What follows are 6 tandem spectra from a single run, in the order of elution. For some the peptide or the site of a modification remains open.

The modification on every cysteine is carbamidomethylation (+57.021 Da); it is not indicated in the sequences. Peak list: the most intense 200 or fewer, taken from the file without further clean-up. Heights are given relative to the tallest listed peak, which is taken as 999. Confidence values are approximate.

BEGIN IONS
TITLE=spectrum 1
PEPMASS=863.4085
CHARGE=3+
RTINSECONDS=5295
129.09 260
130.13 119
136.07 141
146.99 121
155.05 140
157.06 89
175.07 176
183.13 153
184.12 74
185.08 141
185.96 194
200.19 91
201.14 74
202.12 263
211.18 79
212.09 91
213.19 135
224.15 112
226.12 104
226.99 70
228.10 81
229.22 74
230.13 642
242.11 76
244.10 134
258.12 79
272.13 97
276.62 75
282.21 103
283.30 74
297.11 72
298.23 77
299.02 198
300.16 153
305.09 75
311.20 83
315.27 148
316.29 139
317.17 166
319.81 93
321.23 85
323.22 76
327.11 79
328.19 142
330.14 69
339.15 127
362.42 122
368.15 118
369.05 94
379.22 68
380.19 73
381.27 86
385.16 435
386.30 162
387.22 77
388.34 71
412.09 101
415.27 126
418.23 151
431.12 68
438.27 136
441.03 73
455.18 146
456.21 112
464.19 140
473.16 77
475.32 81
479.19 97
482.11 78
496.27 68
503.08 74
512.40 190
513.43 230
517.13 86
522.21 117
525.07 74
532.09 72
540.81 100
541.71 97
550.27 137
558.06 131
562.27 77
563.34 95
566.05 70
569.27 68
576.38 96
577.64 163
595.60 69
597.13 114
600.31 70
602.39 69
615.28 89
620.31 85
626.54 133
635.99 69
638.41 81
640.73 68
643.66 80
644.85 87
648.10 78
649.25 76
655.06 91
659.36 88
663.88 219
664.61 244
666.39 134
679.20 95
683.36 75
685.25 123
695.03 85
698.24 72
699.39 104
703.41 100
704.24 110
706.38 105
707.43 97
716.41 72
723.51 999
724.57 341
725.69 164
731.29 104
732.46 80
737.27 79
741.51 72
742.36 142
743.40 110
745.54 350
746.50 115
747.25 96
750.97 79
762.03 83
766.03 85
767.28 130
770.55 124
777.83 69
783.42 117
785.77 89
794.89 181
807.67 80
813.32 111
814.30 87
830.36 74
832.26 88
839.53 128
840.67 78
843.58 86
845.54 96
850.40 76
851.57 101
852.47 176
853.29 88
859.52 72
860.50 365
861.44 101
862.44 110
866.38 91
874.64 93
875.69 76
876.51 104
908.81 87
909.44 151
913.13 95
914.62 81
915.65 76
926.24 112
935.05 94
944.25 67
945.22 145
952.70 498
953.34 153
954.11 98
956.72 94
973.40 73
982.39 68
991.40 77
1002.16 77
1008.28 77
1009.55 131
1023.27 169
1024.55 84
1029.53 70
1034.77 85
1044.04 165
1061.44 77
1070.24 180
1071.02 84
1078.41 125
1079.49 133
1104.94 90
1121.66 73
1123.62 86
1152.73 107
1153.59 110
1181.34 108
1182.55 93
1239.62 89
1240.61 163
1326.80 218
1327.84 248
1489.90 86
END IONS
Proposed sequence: NDSSS[+79.9663]ISNNVYSSEYHPIKPLR with an M+1 precursor (0.35) / NDSS[+79.9663]SISNNVYSSEYHPIKPLR with an M+1 precursor (0.35) / NDSSSIS[+79.9663]NNVYSSEYHPIKPLR with an M+1 precursor (0.10) / NDS[+79.9663]SSISNNVYSSEYHPIKPLR with an M+1 precursor (0.10)
Ion assignments, assuming the first:
- Y immonium, 136.07
- y1, 175.07
- a2, 202.12
- b2-H2O, 212.09
- b2, 230.13
- b3, 317.17
- y3, 385.16
- y3 M+1, 386.30
- b5-H3PO4, 473.16
- y4, 513.43
- y5, 626.54
- y11^2, 663.88
- y6, 723.51
- y6 M+1, 724.57
- y12^2, 745.54
- y13^2, 794.89
- y7, 860.50
- y7 M+1, 861.44
- y16^2, 952.70
- b9-NH3, 982.39
- y9, 1152.73
- y10, 1239.62
- y11, 1326.80
- y12, 1489.90

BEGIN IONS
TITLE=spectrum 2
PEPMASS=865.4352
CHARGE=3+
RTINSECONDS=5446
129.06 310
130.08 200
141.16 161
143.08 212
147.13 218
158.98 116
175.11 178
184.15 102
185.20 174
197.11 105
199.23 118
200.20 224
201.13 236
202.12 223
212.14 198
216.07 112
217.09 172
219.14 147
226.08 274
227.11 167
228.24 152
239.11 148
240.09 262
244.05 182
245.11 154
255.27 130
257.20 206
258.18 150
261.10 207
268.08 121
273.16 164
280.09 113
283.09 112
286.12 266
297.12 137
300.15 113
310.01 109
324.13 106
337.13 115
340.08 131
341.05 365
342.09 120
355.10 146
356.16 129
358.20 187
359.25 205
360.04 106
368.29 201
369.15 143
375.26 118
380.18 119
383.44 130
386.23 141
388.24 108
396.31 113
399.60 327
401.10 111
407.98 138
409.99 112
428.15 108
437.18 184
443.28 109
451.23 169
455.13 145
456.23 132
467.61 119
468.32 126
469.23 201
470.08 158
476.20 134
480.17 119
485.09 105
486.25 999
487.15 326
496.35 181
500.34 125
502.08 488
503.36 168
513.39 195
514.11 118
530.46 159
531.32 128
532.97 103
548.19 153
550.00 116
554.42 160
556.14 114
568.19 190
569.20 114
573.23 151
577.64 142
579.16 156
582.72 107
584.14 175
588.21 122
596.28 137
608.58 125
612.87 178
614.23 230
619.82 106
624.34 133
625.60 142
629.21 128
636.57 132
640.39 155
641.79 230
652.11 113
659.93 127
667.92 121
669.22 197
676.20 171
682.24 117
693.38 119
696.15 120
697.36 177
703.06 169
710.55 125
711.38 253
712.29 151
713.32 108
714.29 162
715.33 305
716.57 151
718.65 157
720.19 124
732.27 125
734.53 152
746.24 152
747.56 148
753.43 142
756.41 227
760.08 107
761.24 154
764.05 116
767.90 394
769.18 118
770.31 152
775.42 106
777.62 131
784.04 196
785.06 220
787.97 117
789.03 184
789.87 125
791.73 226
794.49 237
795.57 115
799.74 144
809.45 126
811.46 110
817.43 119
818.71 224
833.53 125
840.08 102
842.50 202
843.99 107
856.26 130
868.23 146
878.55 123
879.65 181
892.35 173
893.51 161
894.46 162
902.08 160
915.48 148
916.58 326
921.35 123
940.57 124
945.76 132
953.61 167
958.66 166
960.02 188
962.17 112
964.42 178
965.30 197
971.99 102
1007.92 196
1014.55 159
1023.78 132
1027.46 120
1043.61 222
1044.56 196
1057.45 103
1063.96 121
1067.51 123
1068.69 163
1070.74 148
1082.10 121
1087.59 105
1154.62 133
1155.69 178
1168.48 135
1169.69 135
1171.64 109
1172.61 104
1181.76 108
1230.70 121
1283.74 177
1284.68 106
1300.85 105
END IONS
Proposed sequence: ASNIS[+79.9663]LGSVEQQQQQSITKPQNK with an M+1 precursor (0.65) / AS[+79.9663]NISLGSVEQQQQQSITKPQNK with an M+1 precursor (0.25)
Ion assignments, assuming the first:
- y1-H2O, 129.06
- y1, 147.13
- b2, 158.98
- y2, 261.10
- b3, 273.16
- b4, 386.23
- y4, 486.25
- y4 M+1, 487.15
- y6, 715.33
- b9-H3PO4 or y7-NH3, 811.46
- y8, 915.48
- y9, 1043.61
- y10, 1171.64

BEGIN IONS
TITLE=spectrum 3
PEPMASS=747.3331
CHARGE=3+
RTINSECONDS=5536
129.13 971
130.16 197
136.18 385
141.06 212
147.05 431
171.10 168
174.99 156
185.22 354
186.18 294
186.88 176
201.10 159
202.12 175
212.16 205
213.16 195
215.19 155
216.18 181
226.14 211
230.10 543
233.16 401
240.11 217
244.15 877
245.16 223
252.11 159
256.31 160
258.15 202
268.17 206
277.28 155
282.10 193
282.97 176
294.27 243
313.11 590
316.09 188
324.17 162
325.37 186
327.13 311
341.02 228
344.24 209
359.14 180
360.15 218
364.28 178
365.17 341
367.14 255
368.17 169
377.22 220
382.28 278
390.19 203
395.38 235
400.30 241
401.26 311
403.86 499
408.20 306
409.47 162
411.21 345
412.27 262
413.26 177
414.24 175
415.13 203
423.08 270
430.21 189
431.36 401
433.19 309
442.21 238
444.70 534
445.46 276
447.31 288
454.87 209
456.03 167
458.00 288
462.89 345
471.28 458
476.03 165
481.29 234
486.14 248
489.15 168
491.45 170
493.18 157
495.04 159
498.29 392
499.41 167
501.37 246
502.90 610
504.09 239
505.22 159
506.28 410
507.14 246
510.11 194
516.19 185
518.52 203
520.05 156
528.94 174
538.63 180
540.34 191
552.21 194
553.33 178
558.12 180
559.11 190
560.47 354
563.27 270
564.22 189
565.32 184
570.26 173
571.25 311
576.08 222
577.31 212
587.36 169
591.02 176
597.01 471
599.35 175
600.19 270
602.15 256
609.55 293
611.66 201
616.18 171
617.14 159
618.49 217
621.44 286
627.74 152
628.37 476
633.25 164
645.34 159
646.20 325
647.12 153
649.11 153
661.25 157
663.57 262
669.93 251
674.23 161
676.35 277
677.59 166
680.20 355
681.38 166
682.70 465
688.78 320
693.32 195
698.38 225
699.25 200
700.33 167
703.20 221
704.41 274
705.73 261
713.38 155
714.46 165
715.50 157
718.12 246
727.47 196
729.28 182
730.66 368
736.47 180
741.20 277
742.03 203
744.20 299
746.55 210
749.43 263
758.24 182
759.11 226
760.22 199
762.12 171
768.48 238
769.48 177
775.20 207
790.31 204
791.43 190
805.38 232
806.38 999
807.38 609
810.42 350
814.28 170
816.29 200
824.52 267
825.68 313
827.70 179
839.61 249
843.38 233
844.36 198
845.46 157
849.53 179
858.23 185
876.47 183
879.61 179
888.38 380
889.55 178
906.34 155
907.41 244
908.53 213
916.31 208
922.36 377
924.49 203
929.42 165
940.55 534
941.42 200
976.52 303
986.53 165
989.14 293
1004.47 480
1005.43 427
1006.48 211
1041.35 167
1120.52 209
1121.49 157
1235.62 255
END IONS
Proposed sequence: TKFEIGESGGNDPYM[+15.9949]VSS[+79.9663]PK with an M+1 precursor (0.98)
Order not fixed by the main ion series: T1-K2, I5-G6, G10-N11, M15-V16
Ion assignments:
- y1-H2O, 129.13
- Y immonium, 136.18
- y1, 147.05
- a2, 202.12
- b2-H2O, 212.16
- b2, 230.10
- y2, 244.15
- y3-H3PO4, 313.11
- b3-NH3, 360.15
- b3, 377.22
- y3, 411.21
- y4, 498.29
- y4 M+1, 499.41
- b4, 506.28
- b12^2, 618.49
- y11^2, 646.20
- y12^2, 674.23
- b6, 676.35
- y6, 744.20
- b7, 805.38
- y7, 907.41
- y8, 1004.47
- b11, 1120.52
- b11 M+1, 1121.49
- b12, 1235.62

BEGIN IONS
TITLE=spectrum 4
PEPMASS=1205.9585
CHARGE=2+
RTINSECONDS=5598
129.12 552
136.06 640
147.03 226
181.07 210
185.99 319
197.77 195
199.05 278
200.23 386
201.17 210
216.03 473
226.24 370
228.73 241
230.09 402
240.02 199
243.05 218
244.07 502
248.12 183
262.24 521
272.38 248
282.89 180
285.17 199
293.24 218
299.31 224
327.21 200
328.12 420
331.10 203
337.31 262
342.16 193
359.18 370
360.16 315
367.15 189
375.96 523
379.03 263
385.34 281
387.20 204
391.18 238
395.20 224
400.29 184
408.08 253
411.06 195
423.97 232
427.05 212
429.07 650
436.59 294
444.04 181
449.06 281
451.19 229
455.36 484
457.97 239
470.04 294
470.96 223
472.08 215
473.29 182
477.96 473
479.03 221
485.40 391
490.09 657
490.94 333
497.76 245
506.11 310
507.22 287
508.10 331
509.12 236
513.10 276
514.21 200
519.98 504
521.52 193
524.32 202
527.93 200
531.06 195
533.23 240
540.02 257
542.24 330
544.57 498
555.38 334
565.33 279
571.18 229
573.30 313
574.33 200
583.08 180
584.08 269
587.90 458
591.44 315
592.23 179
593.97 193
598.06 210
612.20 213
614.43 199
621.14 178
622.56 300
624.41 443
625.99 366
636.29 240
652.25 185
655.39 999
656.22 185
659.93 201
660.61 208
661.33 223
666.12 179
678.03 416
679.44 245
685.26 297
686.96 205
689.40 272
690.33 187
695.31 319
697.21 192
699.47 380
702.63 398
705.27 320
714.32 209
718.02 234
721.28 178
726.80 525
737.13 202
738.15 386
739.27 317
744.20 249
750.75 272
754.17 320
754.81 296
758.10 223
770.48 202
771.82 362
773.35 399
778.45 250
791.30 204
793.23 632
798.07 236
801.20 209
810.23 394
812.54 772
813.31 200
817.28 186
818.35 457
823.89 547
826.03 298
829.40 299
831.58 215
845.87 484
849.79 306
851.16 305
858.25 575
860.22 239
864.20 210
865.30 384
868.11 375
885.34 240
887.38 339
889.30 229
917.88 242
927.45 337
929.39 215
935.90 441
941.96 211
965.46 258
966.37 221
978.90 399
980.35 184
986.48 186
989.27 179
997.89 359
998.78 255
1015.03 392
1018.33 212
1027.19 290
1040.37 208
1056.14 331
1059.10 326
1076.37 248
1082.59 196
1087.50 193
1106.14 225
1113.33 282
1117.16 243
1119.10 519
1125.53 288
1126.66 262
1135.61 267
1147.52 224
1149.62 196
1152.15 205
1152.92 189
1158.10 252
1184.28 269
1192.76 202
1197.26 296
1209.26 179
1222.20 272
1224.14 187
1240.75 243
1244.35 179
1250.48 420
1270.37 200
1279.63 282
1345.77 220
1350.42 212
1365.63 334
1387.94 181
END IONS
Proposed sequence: LLS[+79.9663]DDEYEDDNNNDSTNNDK with an M+1 precursor (0.95)
Order not fixed by the main ion series: L1-E8, D10-N13, S15-T16
Ion assignments:
- Y immonium, 136.06
- y1, 147.03
- a2, 199.05
- y2, 262.24
- y3, 375.96
- b4-H3PO4, 411.06
- y4, 490.09
- y6, 678.03
- y7, 793.23
- b7-H3PO4, 818.35
- b8-H2O, 1027.19
- y11, 1250.48
- y12, 1365.63

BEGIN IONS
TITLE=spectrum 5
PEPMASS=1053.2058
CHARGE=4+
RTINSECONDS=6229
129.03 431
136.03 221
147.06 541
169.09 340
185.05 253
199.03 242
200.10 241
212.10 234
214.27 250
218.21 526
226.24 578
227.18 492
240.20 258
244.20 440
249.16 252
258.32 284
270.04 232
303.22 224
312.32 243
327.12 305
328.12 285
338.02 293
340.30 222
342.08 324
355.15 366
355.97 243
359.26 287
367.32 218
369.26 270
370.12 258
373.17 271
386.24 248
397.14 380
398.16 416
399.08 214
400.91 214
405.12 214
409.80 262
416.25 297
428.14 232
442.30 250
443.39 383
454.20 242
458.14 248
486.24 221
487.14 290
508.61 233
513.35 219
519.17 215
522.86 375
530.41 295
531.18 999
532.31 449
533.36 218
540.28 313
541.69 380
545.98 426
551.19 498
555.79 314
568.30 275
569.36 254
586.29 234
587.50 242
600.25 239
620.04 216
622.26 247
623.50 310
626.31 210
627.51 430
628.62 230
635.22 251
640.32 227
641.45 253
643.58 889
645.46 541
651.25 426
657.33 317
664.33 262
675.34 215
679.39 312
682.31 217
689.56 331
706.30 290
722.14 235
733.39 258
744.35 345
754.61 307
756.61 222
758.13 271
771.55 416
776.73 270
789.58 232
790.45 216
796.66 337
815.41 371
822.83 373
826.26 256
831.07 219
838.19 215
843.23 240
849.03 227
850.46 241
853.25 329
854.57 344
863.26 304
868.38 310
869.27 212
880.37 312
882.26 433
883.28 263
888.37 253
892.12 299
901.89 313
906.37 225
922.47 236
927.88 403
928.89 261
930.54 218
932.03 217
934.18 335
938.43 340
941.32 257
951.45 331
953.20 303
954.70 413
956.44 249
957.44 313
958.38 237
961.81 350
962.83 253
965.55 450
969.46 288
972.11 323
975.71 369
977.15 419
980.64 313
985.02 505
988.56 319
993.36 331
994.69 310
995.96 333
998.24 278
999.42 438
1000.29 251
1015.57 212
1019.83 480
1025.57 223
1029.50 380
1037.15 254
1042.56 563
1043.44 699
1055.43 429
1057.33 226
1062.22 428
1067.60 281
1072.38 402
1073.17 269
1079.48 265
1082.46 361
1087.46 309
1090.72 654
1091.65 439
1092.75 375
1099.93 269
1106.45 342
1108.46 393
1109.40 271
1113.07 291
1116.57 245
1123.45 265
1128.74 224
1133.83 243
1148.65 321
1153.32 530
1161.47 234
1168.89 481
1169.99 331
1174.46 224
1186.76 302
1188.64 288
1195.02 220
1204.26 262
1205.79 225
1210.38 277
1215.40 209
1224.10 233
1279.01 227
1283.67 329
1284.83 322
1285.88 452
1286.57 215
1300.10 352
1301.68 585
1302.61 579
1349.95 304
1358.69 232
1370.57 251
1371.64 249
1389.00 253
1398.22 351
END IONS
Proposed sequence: ENEPVAEVADENKMPEDTTDVEQVAS[+79.9663]PNDNESNPSEAK with an M+1 precursor (0.65) / ENEPVAEVADENKMPEDTT[+79.9663]DVEQVASPNDNESNPSEAK with an M+1 precursor (0.10) / ENEPVAEVADENKMPEDT[+79.9663]TDVEQVASPNDNESNPSEAK with an M+1 precursor (0.10) / ENEPVAEVADENKMPEDTTDVEQVASPNDNES[+79.9663]NPSEAK with an M+1 precursor (0.05)
Ion assignments, assuming the first:
- y1, 147.06
- y2, 218.21
- b2, 244.20
- b3, 373.17
- a4, 442.30
- y5-H2O, 513.35
- b6, 640.32
- y6, 645.46
- b8-H2O, 850.46
- b16^2, 892.12
- b9-NH3, 922.47
- y19^2, 1055.43
- y12, 1301.68
- y12 M+1, 1302.61

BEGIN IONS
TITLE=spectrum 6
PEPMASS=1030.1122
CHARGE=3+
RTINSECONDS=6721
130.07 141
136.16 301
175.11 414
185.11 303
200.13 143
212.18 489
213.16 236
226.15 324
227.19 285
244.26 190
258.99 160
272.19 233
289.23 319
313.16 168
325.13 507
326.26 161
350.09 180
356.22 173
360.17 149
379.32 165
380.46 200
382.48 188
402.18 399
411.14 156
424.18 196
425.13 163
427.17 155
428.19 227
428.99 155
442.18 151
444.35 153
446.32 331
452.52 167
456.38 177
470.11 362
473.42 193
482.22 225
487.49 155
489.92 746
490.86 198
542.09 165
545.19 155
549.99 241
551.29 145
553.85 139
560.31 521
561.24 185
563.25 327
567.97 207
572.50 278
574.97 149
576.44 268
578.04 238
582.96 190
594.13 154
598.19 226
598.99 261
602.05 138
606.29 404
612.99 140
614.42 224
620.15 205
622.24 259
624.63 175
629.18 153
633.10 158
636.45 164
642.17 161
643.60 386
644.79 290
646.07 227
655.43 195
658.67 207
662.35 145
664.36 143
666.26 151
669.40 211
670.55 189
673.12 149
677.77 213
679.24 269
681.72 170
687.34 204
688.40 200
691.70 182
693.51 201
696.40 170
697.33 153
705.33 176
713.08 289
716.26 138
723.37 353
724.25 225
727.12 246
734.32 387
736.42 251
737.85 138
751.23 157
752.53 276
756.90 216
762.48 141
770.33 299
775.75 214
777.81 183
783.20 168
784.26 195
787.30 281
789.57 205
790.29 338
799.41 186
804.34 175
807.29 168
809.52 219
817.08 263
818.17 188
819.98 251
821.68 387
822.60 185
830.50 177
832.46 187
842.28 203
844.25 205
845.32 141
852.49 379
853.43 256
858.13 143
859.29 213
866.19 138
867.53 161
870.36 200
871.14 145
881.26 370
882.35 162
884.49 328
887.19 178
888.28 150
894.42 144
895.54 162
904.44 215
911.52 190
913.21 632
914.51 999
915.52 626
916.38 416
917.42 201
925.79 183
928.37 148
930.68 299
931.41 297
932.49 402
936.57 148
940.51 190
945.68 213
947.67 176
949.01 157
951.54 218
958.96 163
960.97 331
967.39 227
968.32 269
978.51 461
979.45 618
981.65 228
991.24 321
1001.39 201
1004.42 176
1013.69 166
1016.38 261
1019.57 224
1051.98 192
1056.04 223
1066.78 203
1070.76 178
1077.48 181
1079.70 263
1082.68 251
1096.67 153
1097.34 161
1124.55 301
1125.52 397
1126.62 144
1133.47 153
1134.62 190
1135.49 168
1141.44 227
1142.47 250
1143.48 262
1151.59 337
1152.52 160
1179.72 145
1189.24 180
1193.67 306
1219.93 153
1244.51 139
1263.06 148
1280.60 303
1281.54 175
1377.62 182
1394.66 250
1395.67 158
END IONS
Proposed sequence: EENNKDEAPNLVIENES[+79.9663]DDEYSALNR with an M+1 precursor (0.75)
Ion assignments:
- Y immonium, 136.16
- y1, 175.11
- y2, 289.23
- y3, 402.18
- b4-NH3, 470.11
- y5, 560.31
- y5 M+1, 561.24
- y6-H2O, 705.33
- y6, 723.37
- b13^2, 734.32
- b7-NH3, 842.28
- y7, 852.49
- y7 M+1, 853.43
- b7, 859.29
- y8, 967.39
- y18^2, 1079.70
- b10, 1141.44
- y20^2, 1179.72
- y11-H3PO4, 1280.60
- y11-H3PO4 M+1, 1281.54

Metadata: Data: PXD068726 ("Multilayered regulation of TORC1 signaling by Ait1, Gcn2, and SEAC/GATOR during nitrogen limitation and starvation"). The sample analysed here came from Saccharomyces cerevisiae. The study examines how the TORC1 regulators Ait1, Gcn2 and SEAC/GATOR tune TORC1 signalling in budding yeast as cells shift from glutamine to proline medium and then to complete nitrogen starvation. Phosphoproteomics, with total protein measured from the enrichment flow-through, is compared across mutant strains and nitrogen conditions. The protease used was trypsin. Instrument of acquisition: Orbitrap Fusion Lumos. Low-resolution MS/MS; allow 0.5 m/z on fragment masses.